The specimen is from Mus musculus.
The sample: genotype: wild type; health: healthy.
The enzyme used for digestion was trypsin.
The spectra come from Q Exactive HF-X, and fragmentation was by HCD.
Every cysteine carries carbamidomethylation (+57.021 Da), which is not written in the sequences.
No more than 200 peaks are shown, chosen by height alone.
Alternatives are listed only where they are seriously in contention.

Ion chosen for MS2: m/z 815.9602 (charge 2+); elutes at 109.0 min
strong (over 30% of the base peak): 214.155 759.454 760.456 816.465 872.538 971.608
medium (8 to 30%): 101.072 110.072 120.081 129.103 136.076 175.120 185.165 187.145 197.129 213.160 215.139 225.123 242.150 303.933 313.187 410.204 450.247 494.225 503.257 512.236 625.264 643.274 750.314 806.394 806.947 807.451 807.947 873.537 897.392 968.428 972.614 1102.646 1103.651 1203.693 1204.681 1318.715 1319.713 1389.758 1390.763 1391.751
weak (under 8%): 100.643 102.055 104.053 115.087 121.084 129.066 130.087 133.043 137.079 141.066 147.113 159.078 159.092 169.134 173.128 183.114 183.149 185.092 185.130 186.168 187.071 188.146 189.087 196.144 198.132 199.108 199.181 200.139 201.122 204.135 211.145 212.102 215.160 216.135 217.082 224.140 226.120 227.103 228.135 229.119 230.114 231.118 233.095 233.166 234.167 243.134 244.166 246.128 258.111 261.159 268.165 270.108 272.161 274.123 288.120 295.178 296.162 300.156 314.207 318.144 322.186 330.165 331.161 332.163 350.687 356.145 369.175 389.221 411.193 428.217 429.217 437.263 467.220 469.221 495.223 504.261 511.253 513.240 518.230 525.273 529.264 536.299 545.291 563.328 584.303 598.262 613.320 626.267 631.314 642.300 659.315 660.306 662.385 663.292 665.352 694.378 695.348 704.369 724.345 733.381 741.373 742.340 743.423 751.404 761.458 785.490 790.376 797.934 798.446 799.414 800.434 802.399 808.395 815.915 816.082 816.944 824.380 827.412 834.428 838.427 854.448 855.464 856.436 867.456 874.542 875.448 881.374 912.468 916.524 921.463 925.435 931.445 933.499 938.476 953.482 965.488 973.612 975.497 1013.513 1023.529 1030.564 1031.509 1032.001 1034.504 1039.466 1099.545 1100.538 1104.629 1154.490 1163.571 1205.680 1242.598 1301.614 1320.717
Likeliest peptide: QLADTMVLPVIQFR, probability 0.90
Chemical formula: C74H123N19O20S; Mass error: +8.9 ppm; Bond coverage: 11 of 13; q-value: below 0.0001; Protein: DCC-interacting protein 13-beta (Appl2, Q8K3G9); Protein positions: 106-119; Taxon: Mus musculus
Fragment ions: y1 at 175.120, y2 at 322.186, y3 at 450.247, y4 at 563.328, y6 at 759.454, y7 at 872.538, y8 at 971.608, y9 at 1102.646, y10 at 1203.693, y11 at 1318.715, y12 at 1389.758, b2 at 242.150, b3 at 313.187, b4 at 428.217, b5 at 529.264, b6 at 660.306, b2-H2O at 224.140, b2-NH3 at 225.123, b3-H2O at 295.178, b3-NH3 at 296.162, b4-H2O at 410.204, b4-NH3 at 411.193, b5-H2O at 511.253, b5-NH3 at 512.236, b6-H2O at 642.300, b6-NH3 at 643.274, b7-NH3 at 742.340, b8-H2O at 854.448, a1 at 101.072, a2 at 214.155, parent-H2O^2 at 806.947, internal AD-CO at 159.078, internal PV-CO at 169.134, internal LP-CO at 183.149, internal LA at 185.130, internal VL-CO at 185.165, internal AD at 187.071, internal DT-CO at 189.087, internal PV at 197.129, internal LP at 211.145, internal VL at 213.160, internal DT at 217.082, internal MV at 231.118, internal TM at 233.095, internal ADT-H2O at 270.108, internal ADT at 288.120, internal LAD at 300.156, internal TMV at 332.163, internal IQF at 389.221, imm. M at 104.053, imm. F at 120.081, imm. F M+1 at 121.084, internal VL-CO M+1 at 186.168, internal PV M+1 at 198.132, a2 M+1 at 215.160, b4 M+1 at 429.217, b5-NH3 M+1 at 513.240, y6 M+1 at 760.456, y6 M+2 at 761.458, parent-H2O^2 M+1 at 807.451, parent-H2O^2 M+2 at 807.947, y7 M+1 at 873.537, y7 M+2 at 874.542, y8 M+1 at 972.614, y8 M+2 at 973.612, y9 M+1 at 1103.651, y11 M+1 at 1319.713, y11 M+2 at 1320.717, y12 M+1 at 1390.763